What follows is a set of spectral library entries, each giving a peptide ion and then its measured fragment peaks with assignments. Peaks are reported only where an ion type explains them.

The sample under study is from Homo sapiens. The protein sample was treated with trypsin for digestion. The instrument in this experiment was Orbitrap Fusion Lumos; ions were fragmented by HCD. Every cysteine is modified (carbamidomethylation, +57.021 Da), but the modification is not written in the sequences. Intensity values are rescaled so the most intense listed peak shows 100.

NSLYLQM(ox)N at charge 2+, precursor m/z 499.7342
280.096 / 100 (y(2))
216.098 / 96 (y(2)-CH4SO)
133.061 / 74 (y(1))
297.156 / 51 (b(3)-H2O)
315.166 / 51 (b(3))
390.144 / 36 (y(3)-H2O)
478.229 / 29 (b(4))
391.128 / 27 (y(3)-NH3)
408.154 / 25 (y(3))
620.304 / 22 (y(5)-CH4SO)
405.213 / 19 (internal-YLQ)
136.076 / 17 (imm. Y)
573.305 / 15 (b(5)-H2O)
263.069 / 14 (y(2)-NH3)
262.086 / 14 (y(2)-H2O)
719.372 / 13 (b(6))
287.171 / 13 (a(3))
521.238 / 13 (y(4))
Assignment confidence: secure, 99%

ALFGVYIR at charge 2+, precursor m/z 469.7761
754.423 / 100 (y(6))
607.355 / 67 (y(5))
157.133 / 54 (a(2))
120.081 / 32 (imm. F)
185.128 / 22 (b(2))
451.266 / 21 (y(3))
550.335 / 15 (y(4))
175.119 / 12 (y(1))
205.097 / 5 (internal-FG)
377.715 / 4 (y(6)++)
136.076 / 4 (imm. Y)
304.165 / 4 (internal-FGV)
434.240 / 3 (y(3)-NH3)
288.203 / 3 (y(2))
271.177 / 3 (y(2)-NH3)
867.507 / 3 (y(7))
Assignment confidence: secure, 99%